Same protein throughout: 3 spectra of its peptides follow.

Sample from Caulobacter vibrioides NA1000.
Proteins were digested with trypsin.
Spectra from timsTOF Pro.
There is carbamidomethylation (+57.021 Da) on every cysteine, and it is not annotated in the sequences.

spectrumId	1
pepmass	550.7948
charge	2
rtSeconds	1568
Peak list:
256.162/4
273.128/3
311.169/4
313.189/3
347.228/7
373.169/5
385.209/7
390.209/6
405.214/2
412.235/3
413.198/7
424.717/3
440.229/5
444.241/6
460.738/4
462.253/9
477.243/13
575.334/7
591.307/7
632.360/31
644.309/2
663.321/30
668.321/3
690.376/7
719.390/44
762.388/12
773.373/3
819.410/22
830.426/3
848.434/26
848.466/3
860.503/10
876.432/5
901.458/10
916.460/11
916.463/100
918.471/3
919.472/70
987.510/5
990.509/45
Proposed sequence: LAPGVWSSQR - 99%
Ion assignments: [(390.209, "y3"), (440.229, "internal-PGVW"), (477.243, "y4"), (663.321, "y5"), (762.388, "y6"), (819.410, "y7"), (916.463, "y8")]

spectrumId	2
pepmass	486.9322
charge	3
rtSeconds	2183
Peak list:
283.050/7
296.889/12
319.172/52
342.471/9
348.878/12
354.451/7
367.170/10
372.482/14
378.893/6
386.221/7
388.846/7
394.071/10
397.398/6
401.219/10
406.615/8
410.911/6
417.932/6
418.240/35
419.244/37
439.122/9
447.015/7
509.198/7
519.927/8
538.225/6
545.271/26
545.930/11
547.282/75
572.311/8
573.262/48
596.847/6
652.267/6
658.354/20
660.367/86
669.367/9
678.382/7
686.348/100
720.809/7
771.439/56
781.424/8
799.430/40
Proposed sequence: SDRDVLLLEVGSR - 99%
Ion assignments: [(319.172, "y3"), (401.219, "y4-17"), (418.240, "y4"), (545.271, "a5"), (547.282, "y5"), (573.262, "b5"), (658.354, "a6"), (660.367, "y6"), (686.348, "b6"), (771.439, "a7"), (781.424, "b7-18"), (799.430, "b7")]

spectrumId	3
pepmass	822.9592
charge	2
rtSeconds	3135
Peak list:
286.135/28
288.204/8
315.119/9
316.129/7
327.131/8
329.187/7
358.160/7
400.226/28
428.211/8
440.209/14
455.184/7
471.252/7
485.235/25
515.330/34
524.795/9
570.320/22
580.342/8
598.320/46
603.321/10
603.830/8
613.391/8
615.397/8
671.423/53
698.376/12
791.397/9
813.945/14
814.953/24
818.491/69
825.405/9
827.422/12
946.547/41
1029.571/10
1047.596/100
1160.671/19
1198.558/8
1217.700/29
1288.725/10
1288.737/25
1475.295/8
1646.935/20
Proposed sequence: LGDAAGLTQFGVNLLR - 99%
Ion assignments: [(286.135, "b3"), (288.204, "y2"), (428.211, "b5"), (485.235, "b6"), (515.330, "y4"), (598.320, "b7"), (671.423, "y6"), (813.945, "prec-18^2"), (818.491, "y7"), (827.422, "b9"), (946.547, "y8"), (1029.571, "y9-18"), (1047.596, "y9"), (1160.671, "y10"), (1217.700, "y11"), (1288.737, "y12")]

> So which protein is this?
Cupin type-2 domain-containing protein (CCNA_00276, A0A0H3C6E8).

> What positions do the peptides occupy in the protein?
LGDAAGLTQFGVNLLR (33-48), LAPGVWSSQR (49-58), SDRDVLLLEVGSR (108-120).

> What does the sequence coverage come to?
39 of 159 residues covered (25%).